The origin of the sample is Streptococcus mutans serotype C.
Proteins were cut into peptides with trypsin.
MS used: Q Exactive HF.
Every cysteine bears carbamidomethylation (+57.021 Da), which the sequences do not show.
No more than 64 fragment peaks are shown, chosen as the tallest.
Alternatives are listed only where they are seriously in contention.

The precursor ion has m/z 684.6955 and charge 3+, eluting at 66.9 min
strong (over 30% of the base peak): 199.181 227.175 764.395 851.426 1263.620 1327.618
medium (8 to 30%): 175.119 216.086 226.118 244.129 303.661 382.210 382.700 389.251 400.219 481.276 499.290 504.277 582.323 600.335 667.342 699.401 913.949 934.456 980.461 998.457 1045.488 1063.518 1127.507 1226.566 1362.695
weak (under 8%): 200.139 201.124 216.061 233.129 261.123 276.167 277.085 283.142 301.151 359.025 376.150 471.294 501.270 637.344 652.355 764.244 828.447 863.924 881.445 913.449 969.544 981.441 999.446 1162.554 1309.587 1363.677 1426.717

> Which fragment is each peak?
y1 +R 175.119, y2 +T 276.167, y3 +L 389.251, y4 +D 504.277, y5 +Y 667.342, y6 +P 764.395, y6++ 382.700, y7 +S 851.426, y8 +M[+15.9949] 998.457, y9 +E 1127.507, y10 +V 1226.566, y11 +T 1327.618, y15++ 863.924, y16++ +V 913.449, b2 +IL 227.175, y4-NH3++ 244.129, y8-NH3 981.441, y11-CH4SO 1263.620, y12-CH4SO 1362.695, a2 199.181, internal VT 201.124, internal PY-CO 233.129, internal PY 261.123, internal EM[+15.9949] 277.085, internal GDK 301.151, internal PYD 376.150, internal VGDK 400.219, y16++ iso1 913.949

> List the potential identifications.
- ILVGDKVTVEM[+15.9949]SPYDLTR, 99%

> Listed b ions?
b2.

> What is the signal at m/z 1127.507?
The peak at m/z 1127.507 comes from y9, that is, the last 9 residues (EMSPYDLTR), charge 1+.